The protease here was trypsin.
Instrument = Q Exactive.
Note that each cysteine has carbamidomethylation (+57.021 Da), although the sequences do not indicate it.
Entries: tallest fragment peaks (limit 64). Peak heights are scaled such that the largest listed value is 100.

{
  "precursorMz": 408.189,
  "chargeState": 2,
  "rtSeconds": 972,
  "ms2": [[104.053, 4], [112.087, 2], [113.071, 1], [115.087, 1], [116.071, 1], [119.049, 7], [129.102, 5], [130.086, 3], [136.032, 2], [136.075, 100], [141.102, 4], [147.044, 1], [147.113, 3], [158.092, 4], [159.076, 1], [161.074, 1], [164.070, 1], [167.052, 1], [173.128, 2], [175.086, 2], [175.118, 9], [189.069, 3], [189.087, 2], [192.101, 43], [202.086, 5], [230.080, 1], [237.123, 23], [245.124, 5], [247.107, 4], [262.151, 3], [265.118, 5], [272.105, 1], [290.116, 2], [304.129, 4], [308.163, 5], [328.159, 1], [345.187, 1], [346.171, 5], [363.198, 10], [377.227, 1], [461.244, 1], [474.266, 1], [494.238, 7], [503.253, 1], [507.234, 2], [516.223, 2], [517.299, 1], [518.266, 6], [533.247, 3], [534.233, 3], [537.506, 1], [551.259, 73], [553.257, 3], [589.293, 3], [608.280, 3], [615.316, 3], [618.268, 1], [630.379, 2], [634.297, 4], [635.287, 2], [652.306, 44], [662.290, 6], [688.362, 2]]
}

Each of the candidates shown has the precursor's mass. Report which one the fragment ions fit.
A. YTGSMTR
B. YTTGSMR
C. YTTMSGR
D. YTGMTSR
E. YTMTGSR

The answer is D. Matched fragment ions of the b and y series: 5 for A, 4 for B, 4 for C, 7 for D and 5 for E.

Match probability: 99%
Matched peaks:
175.118  y1
262.151  y2
363.198  y3
494.238  y4
551.259  y5
652.306  y6
265.118  b2
158.092  y1-17
245.124  y2-17
345.187  y3-18
346.171  y3-17
533.247  y5-18
534.233  y5-17
634.297  y6-18
247.107  b2-18
304.129  b3-18
237.123  a2
159.076  internal TG
161.074  internal GM-28
189.069  internal GM
189.087  internal TS
272.105  internal TGM-18
290.116  internal TGM
104.053  imm M
112.087  imm R-17
136.075  imm Y